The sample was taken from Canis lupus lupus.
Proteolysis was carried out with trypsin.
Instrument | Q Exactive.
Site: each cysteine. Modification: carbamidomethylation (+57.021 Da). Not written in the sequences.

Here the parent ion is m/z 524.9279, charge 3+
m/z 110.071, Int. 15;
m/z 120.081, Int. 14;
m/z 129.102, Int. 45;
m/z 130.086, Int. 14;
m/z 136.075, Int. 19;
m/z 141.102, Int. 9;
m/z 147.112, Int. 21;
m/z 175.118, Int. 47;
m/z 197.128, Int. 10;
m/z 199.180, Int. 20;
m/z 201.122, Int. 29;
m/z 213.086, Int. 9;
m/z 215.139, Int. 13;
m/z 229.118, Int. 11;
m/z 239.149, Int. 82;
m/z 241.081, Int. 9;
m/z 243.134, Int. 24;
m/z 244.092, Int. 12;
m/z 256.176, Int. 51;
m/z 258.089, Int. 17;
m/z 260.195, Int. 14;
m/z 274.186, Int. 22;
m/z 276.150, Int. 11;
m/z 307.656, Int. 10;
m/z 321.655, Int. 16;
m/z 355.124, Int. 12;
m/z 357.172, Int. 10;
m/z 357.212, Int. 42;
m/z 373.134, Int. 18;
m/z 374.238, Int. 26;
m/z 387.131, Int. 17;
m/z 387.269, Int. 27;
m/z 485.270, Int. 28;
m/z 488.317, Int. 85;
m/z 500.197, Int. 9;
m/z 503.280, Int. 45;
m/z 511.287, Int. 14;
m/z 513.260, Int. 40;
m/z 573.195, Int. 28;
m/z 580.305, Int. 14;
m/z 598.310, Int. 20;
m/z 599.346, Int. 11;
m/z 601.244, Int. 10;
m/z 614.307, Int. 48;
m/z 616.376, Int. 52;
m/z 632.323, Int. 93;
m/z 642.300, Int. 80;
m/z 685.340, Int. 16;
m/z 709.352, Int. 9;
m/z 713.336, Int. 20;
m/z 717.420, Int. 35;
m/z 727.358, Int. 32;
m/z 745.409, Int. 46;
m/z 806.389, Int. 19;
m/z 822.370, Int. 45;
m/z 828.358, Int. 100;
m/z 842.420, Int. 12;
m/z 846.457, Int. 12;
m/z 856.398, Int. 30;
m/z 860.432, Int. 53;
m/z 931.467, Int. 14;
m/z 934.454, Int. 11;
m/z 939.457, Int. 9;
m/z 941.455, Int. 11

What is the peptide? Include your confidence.
VRPCEADLEENIK
Estimated probability: 99%

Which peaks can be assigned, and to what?
b(2)-NH3++: 120.081
y(1)-H2O: 129.102
y(1)-NH3: 130.086
y(1): 147.112
internal-DL-CO: 201.122
internal-LE-CO: 215.139
internal-DL: 229.118
b(2)-NH3: 239.149
internal-LE: 243.134
internal-EN: 244.092
b(2): 256.176
internal-PC: 258.089
y(2): 260.195
y(5)-H2O++: 307.656
b(5)++: 321.655
internal-EEN-H2O: 355.124
b(6)++: 357.172
y(3)-NH3: 357.212
internal-EEN: 373.134
y(3): 374.238
internal-PCE: 387.131
y(4)-H2O: 485.270
y(4): 503.280
b(4): 513.260
internal-PCEAD: 573.195
y(5)-H2O: 614.307
y(5): 632.323
b(5): 642.300
a(6): 685.340
b(6): 713.336
y(6): 745.409
b(7): 828.358
y(7)-H2O: 842.420
y(7): 860.432
y(8): 931.467
b(8): 941.455

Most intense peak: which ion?
The identity of the m/z 828.358 peak is b(7): the first 7 residues (VRPCEAD), charge 1+.

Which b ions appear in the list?
b2, b4, b5, b6, b7 and b8.

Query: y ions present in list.
y1, y2, y3, y4, y5, y6, y7 and y8.